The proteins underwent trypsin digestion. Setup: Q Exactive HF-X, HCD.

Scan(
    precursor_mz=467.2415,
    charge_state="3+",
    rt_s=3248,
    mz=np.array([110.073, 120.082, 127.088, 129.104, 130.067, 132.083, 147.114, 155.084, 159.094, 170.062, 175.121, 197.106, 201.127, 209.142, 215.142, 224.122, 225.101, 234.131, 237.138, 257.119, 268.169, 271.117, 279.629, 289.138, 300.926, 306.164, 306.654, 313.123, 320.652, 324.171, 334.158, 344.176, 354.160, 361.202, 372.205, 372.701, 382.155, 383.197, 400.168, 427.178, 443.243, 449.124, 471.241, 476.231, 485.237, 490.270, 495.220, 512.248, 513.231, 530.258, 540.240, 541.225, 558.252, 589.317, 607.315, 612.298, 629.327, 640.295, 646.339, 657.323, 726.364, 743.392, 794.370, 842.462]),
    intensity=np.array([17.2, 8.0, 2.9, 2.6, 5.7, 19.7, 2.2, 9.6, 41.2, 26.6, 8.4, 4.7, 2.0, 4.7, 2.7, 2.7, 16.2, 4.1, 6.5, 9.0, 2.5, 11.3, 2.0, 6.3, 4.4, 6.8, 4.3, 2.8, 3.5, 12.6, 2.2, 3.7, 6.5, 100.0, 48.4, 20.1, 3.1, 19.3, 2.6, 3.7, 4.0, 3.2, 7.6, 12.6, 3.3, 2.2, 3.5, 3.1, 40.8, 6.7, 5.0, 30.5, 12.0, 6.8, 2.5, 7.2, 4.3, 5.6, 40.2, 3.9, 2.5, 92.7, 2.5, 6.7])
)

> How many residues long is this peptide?
It contains 11 residues.

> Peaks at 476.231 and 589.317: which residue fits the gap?
A gap of 113.086 fits leucine or isoleucine (L/I), residue mass 113.084.

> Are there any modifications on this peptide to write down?
No.

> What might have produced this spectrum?
WFSHVPGLDWR
Match probability: 99%

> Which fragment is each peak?
mz,ion
110.073,immonium H
120.082,immonium F
127.088,int PG-CO
155.084,int PG
159.094,immonium W
175.121,y_1
197.106,int SH-CO
209.142,int HV-CO
225.101,int SH
237.138,int HV
268.169,int PGL
279.629,b_4++
306.164,a_2
324.171,int SHV
334.158,b_2
344.176,y_2-NH3
361.202,y_2
383.197,int PGLD
471.241,int FSHV
476.231,y_3
490.270,y_8++
530.258,a_4
540.240,b_4-H2O
558.252,b_4
589.317,y_4
607.315,y_10++
629.327,a_5
646.339,y_5
657.323,b_5
726.364,y_6-NH3
743.392,y_6
842.462,y_7